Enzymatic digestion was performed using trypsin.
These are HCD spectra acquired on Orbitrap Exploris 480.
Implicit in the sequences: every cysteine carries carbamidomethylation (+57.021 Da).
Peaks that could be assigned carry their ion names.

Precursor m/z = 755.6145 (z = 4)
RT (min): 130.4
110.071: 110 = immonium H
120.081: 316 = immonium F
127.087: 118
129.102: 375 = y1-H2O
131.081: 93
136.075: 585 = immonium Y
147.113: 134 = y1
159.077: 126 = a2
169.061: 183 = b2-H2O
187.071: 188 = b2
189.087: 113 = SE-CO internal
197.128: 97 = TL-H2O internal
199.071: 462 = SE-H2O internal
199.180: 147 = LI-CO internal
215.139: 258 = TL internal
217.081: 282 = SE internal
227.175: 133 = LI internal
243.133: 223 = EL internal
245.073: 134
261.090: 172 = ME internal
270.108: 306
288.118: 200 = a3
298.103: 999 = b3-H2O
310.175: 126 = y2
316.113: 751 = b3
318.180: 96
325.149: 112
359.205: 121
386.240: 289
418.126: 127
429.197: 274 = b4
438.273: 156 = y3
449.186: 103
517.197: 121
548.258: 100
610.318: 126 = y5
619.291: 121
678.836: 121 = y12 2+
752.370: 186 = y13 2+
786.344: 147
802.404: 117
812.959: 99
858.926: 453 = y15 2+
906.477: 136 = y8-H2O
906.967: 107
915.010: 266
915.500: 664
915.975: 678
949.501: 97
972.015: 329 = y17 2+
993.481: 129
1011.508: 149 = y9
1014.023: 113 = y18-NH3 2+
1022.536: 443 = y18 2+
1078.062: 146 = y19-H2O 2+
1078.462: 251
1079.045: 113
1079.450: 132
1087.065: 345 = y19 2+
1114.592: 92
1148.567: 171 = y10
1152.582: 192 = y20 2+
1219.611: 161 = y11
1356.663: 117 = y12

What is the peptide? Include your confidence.
(ac)-GSELESAMETLINVFHAHSGKEGDKYK
Match probability: 0.99